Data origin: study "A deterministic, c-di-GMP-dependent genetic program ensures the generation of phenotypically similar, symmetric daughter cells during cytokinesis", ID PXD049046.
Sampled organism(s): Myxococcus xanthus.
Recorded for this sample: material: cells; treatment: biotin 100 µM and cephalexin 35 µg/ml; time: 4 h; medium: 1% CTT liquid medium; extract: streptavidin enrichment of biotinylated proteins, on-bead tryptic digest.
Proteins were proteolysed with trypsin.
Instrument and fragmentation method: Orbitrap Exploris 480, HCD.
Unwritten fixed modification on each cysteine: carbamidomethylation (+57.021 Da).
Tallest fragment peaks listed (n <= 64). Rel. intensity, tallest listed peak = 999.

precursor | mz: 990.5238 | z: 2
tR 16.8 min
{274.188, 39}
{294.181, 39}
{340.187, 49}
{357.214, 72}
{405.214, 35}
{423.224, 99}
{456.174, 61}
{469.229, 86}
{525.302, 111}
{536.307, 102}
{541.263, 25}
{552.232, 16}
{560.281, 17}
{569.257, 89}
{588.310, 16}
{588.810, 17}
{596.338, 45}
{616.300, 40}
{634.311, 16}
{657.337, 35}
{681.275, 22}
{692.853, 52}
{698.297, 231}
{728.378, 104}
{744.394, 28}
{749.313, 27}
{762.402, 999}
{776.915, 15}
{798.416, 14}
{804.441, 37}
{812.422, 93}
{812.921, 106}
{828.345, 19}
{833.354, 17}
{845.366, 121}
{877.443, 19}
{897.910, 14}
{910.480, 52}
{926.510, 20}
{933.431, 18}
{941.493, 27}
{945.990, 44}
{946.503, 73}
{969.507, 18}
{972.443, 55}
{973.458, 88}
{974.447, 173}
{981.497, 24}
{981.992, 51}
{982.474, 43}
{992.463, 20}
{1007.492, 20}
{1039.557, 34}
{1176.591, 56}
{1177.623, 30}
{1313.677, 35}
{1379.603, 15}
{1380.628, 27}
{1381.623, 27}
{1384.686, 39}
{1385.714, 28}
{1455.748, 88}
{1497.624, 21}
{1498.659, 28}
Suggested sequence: RGQGPETTIVHHAAPAPVAA
Confidence: 90%
Modifications: none; Calculated monoisotopic mass: 1979.0337 Da; Share of listed intensity explained: 26%; Backbone bonds with an ion: 9 of 19; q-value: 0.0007; Cleavage: one end was not made by the enzyme
Identified fragments:
m/z 357.214: y4+
m/z 525.302: y6+
m/z 588.810: b11++
m/z 596.338: y7+
m/z 657.337: b12++
m/z 692.853: b13++
m/z 728.378: b14++
m/z 776.915: b15++
m/z 804.441: y9+
m/z 812.422: b16++
m/z 812.921: b16++ isotope
m/z 910.480: b18++
m/z 941.493: y10+
m/z 945.990: b19++
m/z 1039.557: b10+
m/z 1176.591: b11+
m/z 1313.677: b12+
m/z 1384.686: b13+
m/z 1455.748: b14+